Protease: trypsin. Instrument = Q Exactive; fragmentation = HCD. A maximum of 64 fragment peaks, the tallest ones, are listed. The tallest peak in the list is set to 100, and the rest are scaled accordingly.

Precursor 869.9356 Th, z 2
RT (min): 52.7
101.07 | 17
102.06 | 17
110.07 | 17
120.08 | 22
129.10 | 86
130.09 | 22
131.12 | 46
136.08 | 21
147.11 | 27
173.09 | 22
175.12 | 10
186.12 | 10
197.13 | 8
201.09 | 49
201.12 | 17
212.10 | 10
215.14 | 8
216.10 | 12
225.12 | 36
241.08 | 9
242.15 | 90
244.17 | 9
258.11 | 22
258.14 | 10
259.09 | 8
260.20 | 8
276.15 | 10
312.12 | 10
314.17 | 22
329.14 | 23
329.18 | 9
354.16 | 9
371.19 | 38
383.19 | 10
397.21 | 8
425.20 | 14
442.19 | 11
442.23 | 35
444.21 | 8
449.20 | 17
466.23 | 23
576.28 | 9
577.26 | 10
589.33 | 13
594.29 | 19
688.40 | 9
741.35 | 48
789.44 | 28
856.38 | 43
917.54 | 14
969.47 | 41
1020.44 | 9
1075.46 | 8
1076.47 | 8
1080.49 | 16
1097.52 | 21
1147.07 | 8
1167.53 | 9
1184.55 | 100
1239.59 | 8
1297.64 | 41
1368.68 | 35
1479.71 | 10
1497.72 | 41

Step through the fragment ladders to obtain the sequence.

Converting the precursor at m/z 869.9356 (2+) to neutral mass gives 1737.857 Da.

y-ion series, C-terminus onward, starting at 19.018 (water plus a proton):
y1 147.11: +128.09 = K
y2 276.15: +129.04 = E
y3 466.23: +190.08 = W(+3.99)
y4 594.29: +128.06 = Q
y5 741.35: +147.06 = F
y6 856.38: +115.03 = D
y7 969.47: +113.09 = L/I
y8 1097.52: +128.05 = Q
y9 1184.55: +87.03 = S
y10 1297.64: +113.09 = L/I
y11 1368.68: +71.04 = A
y12 1497.72: +129.04 = E
The last y ion falls 241.14 short of MH+, which corresponds to a mass that would fit L/I + Q

b ladder, starting at 1.007 for a proton, read from the N-terminus:
b2 242.15: +241.14 = a mass that would fit L/I + Q
b3 371.19: +129.04 = E
b4 442.23: +71.04 = A

Result: <241.14>EALSQLDFQW(kyn)EK, incomplete where a mass is shown. L stands for leucine or isoleucine, which have the same mass.

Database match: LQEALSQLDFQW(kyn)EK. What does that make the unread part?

241.14 = LQ (calculated 241.143)
Its calculated mass is 1737.857 Da, and the precursor gives 1737.857.

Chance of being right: 0.90
Assignments:
1184.55	y9
242.15	b2
129.10	y1-H2O
201.09	internal EA
741.35	y5
856.38	y6
1497.72	y12
1297.64	y10
969.47	y7
371.19	b3
225.12	b2-NH3
1368.68	y11
442.23	b4
147.11	y1
329.14	internal QEA
466.23	y3
173.09	internal EA-CO
120.08	imm F
130.09	y1-NH3
314.17	internal EAL
258.11	internal QE
1097.52	y8
594.29	y4
101.07	imm Q
449.20	y3-NH3
201.12	internal LS
102.06	imm E
1080.49	y8-NH3
425.20	b4-NH3
216.10	internal SQ
577.26	y4-NH3
258.14	y2-H2O
276.15	y2
1479.71	y12-H2O
576.28	y4-H2O
1167.53	y9-NH3
329.18	internal LSQ
354.16	b3-NH3
444.21	internal SQLD